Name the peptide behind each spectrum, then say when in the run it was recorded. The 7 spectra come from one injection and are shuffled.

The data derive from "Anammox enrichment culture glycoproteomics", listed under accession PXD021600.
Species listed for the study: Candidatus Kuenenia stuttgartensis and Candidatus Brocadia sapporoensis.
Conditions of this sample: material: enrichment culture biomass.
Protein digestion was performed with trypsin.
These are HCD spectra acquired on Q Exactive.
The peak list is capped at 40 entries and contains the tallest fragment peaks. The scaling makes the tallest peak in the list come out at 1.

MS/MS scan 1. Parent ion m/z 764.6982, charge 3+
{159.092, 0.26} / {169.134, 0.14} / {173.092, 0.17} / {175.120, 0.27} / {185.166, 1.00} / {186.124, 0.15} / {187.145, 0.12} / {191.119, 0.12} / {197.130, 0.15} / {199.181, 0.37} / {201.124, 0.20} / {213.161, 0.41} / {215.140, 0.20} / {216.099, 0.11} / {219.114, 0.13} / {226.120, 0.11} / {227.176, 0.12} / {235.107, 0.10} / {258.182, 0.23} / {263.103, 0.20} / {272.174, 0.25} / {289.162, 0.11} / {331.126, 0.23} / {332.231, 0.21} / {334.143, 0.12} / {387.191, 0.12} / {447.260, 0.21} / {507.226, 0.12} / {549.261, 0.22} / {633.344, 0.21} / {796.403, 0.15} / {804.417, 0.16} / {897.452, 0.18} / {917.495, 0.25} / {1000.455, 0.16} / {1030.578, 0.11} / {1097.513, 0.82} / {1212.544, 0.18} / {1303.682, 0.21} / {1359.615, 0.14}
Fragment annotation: [(332.231, "y3 +GKK"), (447.260, "y4 +D"), (633.344, "y5 +W"), (796.403, "y6 +Y"), (897.452, "y7 +T"), (1000.455, "y8 +C"), (1097.513, "y9 +P"), (549.261, "y9++"), (1212.544, "y10 +D"), (1359.615, "y11 +F"), (213.161, "b2 +VL"), (258.182, "y2-NH3"), (185.166, "a2"), (173.092, "internal-AT"), (186.124, "internal-GK"), (187.145, "internal-LT-CO"), (191.119, "internal-FA-CO"), (197.130, "internal-LT-H2O"), (215.140, "internal-LT"), (216.099, "internal-TN"), (219.114, "internal-FA"), (235.107, "internal-DF-CO"), (263.103, "internal-DF"), (331.126, "internal-TND"), (334.143, "internal-DFA"), (159.092, "Imm-W")]
Suggested sequence: VLTNDFATAFDPCTYWDGKK
Estimated probability: 0.99
Other possibilities: none close
RT (min): 101.3

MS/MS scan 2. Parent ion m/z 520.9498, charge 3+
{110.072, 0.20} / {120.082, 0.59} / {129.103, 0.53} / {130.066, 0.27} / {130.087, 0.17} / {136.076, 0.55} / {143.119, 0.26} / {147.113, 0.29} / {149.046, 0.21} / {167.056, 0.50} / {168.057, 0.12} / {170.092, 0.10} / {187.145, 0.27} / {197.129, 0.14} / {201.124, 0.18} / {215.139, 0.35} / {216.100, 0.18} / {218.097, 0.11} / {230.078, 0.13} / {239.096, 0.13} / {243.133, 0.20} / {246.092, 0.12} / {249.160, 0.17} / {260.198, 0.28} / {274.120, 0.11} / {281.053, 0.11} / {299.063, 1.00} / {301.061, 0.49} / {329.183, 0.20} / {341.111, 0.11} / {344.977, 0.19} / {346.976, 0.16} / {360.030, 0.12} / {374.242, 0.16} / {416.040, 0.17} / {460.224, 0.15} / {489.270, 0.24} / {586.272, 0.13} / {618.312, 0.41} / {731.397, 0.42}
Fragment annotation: [(147.113, "y1 +K"), (260.198, "y2 +L"), (374.242, "y3 +N"), (489.270, "y4 +N(deam)"), (618.312, "y5 +E"), (731.397, "y6 +L"), (215.139, "b2 +LT"), (329.183, "b3 +N"), (460.224, "b4 +M"), (129.103, "y1-H2O"), (130.087, "y1-NH3"), (197.129, "b2-H2O"), (187.145, "a2")]
Suggested sequence: LTNMLSGILEN(deam)NLK
Estimated probability: 0.85
Other possibilities: LTNMLSGILENN(deam)LK - 0.10
These differ only in where the modification sits.
RT (min): 96.4

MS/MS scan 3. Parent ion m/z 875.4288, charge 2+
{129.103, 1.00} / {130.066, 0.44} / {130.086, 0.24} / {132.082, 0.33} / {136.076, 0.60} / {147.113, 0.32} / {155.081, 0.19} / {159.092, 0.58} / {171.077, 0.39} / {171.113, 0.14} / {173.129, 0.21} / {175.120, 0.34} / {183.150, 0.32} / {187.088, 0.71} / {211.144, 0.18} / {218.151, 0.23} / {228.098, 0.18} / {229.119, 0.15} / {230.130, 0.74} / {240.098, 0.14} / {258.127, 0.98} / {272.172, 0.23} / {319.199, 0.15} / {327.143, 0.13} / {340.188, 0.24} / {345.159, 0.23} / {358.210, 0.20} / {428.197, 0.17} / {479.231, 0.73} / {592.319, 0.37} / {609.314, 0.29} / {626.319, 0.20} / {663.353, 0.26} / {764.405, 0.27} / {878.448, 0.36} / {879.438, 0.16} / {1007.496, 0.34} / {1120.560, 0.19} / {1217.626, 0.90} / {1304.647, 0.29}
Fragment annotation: [(147.113, "y1 +K"), (218.151, "y2 +A"), (319.199, "y3 +T"), (479.231, "y4 +C(cam)"), (592.319, "y5 +I"), (663.353, "y6 +A"), (764.405, "y7 +T"), (878.448, "y8 +N"), (1007.496, "y9 +E"), (1120.560, "y10 +L"), (1217.626, "y11 +P"), (609.314, "y11++"), (1304.647, "y12 +S"), (258.127, "b2 +AW"), (345.159, "b3 +S"), (129.103, "y1-H2O"), (130.086, "y1-NH3"), (327.143, "b3-H2O"), (428.197, "b4-H2O"), (230.130, "a2"), (183.150, "internal-PL-CO"), (211.144, "internal-PL"), (340.188, "internal-PLE"), (626.319, "internal-PLENTA"), (159.092, "Imm-W")]
Suggested sequence: AWSTSPLENTAIC(cam)TAK
Estimated probability: 0.99
Other possibilities: none close
RT (min): 67.0

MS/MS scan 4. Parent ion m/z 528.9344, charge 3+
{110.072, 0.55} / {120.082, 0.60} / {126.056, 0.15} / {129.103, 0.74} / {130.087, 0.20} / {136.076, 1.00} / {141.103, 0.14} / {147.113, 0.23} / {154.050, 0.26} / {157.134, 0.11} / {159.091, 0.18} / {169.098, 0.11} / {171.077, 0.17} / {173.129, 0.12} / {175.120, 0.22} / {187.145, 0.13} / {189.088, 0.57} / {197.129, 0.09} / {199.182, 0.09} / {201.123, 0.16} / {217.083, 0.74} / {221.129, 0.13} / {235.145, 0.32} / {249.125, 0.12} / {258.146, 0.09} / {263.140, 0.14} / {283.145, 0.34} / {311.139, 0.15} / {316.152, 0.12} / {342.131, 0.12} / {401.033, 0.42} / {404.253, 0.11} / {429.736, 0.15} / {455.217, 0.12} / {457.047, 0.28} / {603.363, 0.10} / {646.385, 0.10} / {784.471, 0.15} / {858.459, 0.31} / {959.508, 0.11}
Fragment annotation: [(147.113, "y1 +K"), (404.253, "y3 +KE"), (646.385, "y5 +EI"), (858.459, "y7 +PD"), (429.736, "y7++"), (959.508, "y8 +T"), (217.083, "b2 +SE"), (316.152, "b3 +V"), (129.103, "y1-H2O"), (130.087, "y1-NH3"), (258.146, "y2-H2O"), (189.088, "a2"), (221.129, "internal-FT-CO"), (235.145, "internal-VY-CO"), (249.125, "internal-FT"), (263.140, "internal-VY"), (283.145, "internal-YF-CO"), (311.139, "internal-YF"), (342.131, "internal-PDE"), (455.217, "internal-PDEI"), (120.082, "Imm-F"), (136.076, "Imm-Y")]
Suggested sequence: SEVYFTPDEIKEK
Estimated probability: 0.99
Other possibilities: none close
RT (min): 52.6

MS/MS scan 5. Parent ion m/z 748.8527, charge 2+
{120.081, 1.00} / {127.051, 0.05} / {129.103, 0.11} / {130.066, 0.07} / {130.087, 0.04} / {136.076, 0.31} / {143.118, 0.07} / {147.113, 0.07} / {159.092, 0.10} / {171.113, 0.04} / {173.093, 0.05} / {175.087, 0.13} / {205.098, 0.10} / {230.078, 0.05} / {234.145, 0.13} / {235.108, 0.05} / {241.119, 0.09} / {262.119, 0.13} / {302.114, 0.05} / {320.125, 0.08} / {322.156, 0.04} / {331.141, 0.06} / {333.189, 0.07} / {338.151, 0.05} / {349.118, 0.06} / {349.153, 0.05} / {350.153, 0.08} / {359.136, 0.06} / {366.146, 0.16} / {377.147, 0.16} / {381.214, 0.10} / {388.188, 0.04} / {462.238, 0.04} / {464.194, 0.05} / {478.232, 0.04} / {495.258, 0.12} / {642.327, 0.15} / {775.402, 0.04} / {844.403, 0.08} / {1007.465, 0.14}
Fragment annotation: [(147.113, "y1 +K"), (234.145, "y2 +S"), (381.214, "y3 +F"), (495.258, "y4 +N"), (642.327, "y5 +F"), (844.403, "y6 +W(ox)"), (1007.465, "y7 +Y"), (320.125, "b3 +GDF"), (377.147, "b4 +G"), (129.103, "y1-H2O"), (130.087, "y1-NH3"), (478.232, "y4-NH3"), (302.114, "b3-H2O"), (359.136, "b4-H2O"), (349.153, "a4"), (143.118, "internal-GI-CO"), (171.113, "internal-GI"), (205.098, "internal-FG"), (235.108, "internal-FS"), (262.119, "internal-FN"), (322.156, "internal-W(ox)F-CO"), (338.151, "internal-YW(ox)-CO"), (350.153, "internal-W(ox)F"), (366.146, "internal-YW(ox)"), (464.194, "internal-W(ox)FN"), (120.081, "Imm-F"), (136.076, "Imm-Y"), (159.092, "Imm-W")]
Suggested sequence: GDFGIYW(ox)FNFSK
Estimated probability: 0.90
Other possibilities: none close
RT (min): 101.9

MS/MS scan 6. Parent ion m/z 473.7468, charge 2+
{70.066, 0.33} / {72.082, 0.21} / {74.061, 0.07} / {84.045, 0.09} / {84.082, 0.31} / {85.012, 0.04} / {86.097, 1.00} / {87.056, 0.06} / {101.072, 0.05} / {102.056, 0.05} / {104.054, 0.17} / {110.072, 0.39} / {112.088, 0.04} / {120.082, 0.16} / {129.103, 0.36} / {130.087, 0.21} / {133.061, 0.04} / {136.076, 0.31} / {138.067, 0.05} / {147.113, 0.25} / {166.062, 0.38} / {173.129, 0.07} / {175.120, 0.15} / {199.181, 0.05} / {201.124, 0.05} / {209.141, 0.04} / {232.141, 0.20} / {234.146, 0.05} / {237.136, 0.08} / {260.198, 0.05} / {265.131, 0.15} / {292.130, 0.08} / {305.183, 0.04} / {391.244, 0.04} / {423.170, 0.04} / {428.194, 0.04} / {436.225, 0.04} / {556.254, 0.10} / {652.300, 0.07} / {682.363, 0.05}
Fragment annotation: [(147.113, "y1 +K"), (260.198, "y2 +L"), (391.244, "y3 +M"), (682.363, "y5 +YQ"), (166.062, "b1 +(fo)-H"), (265.131, "b2 +V"), (428.194, "b3 +Y"), (556.254, "b4 +Q"), (129.103, "y1-H2O"), (130.087, "y1-NH3"), (138.067, "a1"), (237.136, "a2"), (292.130, "internal-YQ"), (423.170, "internal-YQM"), (72.082, "Imm-V"), (84.045, "Imm-Q-NH3"), (84.082, "Imm-K-NH3"), (86.097, "Imm-L/I"), (101.072, "Imm-Q"), (104.054, "Imm-M"), (110.072, "Imm-H"), (136.076, "Imm-Y")]
Suggested sequence: (fo)-HVYQMLK
Estimated probability: 0.90
Other possibilities: none close
RT (min): 41.7

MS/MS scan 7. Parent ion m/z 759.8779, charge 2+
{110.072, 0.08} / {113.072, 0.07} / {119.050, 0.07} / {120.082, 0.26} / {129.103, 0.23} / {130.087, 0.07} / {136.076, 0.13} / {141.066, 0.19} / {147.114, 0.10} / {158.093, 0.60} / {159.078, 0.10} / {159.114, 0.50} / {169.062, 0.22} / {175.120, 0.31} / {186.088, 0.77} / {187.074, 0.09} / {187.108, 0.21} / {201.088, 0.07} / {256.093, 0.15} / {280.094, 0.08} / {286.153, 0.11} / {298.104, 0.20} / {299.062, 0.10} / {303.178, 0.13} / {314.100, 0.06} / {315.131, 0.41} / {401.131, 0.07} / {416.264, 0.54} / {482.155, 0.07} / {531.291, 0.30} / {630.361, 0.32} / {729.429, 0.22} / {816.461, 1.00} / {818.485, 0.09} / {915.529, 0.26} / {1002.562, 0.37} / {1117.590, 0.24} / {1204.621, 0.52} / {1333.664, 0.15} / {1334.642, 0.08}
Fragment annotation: [(175.120, "y1 +R"), (303.178, "y2 +Q"), (416.264, "y3 +I"), (531.291, "y4 +D"), (630.361, "y5 +V"), (729.429, "y6 +V"), (816.461, "y7 +S"), (915.529, "y8 +V"), (1002.562, "y9 +S"), (1117.590, "y10 +D"), (1204.621, "y11 +S"), (1333.664, "y12 +E"), (186.088, "b2 +NA"), (315.131, "b3 +E"), (286.153, "y2-NH3"), (169.062, "b2-NH3"), (298.104, "b3-NH3"), (158.093, "a2"), (159.114, "internal-SV-CO"), (187.108, "internal-SV"), (201.088, "internal-AE")]
Suggested sequence: NAESDSVSVVDIQR
Estimated probability: 0.99
Other possibilities: none close
RT (min): 51.0